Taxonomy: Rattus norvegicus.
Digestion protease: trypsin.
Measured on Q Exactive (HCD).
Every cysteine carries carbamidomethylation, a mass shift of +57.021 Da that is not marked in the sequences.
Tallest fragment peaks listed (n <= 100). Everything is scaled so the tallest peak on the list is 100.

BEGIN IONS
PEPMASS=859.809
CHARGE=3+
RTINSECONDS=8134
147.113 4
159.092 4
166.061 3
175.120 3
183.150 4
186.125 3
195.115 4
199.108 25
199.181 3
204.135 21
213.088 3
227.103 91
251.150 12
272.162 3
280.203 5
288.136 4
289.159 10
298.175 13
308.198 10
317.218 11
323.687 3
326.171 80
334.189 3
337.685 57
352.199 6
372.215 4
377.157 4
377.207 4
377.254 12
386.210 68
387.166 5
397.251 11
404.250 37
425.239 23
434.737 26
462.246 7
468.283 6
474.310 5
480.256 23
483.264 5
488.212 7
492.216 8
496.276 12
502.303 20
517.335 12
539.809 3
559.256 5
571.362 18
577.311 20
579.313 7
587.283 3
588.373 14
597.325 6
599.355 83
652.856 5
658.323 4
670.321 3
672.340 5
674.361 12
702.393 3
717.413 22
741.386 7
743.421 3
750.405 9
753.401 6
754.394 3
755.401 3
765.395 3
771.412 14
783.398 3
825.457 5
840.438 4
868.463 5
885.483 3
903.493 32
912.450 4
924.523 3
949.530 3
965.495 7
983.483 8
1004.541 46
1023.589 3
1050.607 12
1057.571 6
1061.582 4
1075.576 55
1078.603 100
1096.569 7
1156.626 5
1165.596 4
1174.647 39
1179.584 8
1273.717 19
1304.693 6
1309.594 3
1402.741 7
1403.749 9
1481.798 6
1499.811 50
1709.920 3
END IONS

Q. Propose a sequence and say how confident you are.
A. IHTQPPPPPIPEVVATWEAISLGK
Chance of being right: 99%
Next best: none close

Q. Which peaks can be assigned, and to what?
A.
- 1078.603: b10
- 227.103: int PE
- 599.355: int PPPPPI
- 326.171: int PEV
- 386.210: b7++
- 337.685: b6++
- 1075.576: y10
- 1499.811: y14
- 1004.541: y9
- 1174.647: y11
- 404.250: y4
- 903.493: y8
- 434.737: b8++
- 199.108: int PE-CO
- 480.256: b4
- 425.239: int PEVV
- 717.413: y7
- 204.135: y2
- 577.311: b5
- 502.303: int PPPPI
- 1273.717: y12
- 588.373: y6
- 771.412: b7
- 251.150: b2
- 674.361: b6
- 1050.607: a10
- 517.335: y5
- 496.276: int PEVVA
- 317.218: y3
- 308.198: int PPI
- 289.159: b5++
- 1403.749: b13
- 750.405: y14++
- 488.212: int ATWE
- 579.313: y11-NH3++
- 462.246: b4-H2O
- 1402.741: y13
- 1057.571: y10-H2O
- 597.325: int PEVVAT
- 1481.798: y14-H2O
- 352.199: b3
- 1304.693: b12
- 753.401: b7-H2O
- 483.264: b9++
- 652.856: b12++
- 387.166: int WEA
- 1156.626: y11-H2O
- 868.463: b8
- 288.136: int TW
- 159.092: immonium W
- 1061.582: b10-NH3
- 195.115: int PP
- 377.207: b7-H2O++
- 147.113: y1
- 186.125: y2-H2O
- 702.393: b13++
- 885.483: y8-H2O
- 754.394: b7-NH3
- 743.421: a7
- 334.189: b3-H2O
- 539.809: b10++
- 272.162: int VAT

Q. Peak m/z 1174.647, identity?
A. mz=1174.647; ion=y11; description=the last 11 residues (VATWEAISLGK), charge 1+

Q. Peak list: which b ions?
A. b2, b3, b4, b5, b6, b7, b8, b9, b10, b12 and b13.